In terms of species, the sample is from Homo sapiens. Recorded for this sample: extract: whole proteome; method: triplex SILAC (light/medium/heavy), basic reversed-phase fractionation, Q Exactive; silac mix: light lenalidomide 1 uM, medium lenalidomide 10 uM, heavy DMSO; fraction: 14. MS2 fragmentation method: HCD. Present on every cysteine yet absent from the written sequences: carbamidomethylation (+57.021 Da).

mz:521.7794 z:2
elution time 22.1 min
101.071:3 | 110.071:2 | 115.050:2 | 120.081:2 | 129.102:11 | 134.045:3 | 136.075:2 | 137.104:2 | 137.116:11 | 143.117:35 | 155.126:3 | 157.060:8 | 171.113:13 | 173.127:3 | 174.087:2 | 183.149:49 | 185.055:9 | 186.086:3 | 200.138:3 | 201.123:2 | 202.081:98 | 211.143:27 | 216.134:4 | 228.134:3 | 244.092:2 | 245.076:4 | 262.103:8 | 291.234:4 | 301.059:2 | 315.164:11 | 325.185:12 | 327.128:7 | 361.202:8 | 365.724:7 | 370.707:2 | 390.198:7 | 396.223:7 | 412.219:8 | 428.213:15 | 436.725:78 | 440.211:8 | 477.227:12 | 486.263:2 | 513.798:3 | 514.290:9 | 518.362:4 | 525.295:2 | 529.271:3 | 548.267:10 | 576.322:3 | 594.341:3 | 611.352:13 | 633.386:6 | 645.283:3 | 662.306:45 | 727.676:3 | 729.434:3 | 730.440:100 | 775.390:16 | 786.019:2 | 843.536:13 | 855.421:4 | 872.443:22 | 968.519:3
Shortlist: {"AVPLNASKQD": "almost certain, 99%"}
Chemical formula: C44H75N13O16
Mass error: -1.2 ppm
Share of listed intensity explained: 40%
Cleavages seen: 9 of 9
Protein match: Vesicle-associated membrane protein-associated protein A (VAPA, Q9P0L0)
Residues: 147-156
Taxon: Homo sapiens
Measured neutral mass: 1041.544 Da
Residues the ladder does not order: none
What each peak is: 101.071 [Q immonium]; 134.045 [y(1)]; 143.117 [a(2)]; 171.113 [b(2)]; 244.092 [y(2)-H2O]; 245.076 [y(2)-NH3]; 262.103 [y(2)]; 325.185 [int(PLN)]; 390.198 [y(3)]; 396.223 [int(PLNA)]; 428.213 [y(8)-NH3 2+]; 436.725 [y(8) 2+]; 477.227 [y(4)]; 486.263 [y(9) 2+]; 548.267 [y(5)]; 611.352 [int(PLNASK)]; 645.283 [y(6)-NH3]; 662.306 [y(6)]; 775.390 [y(7)]; 855.421 [y(8)-NH3]; 872.443 [y(8)]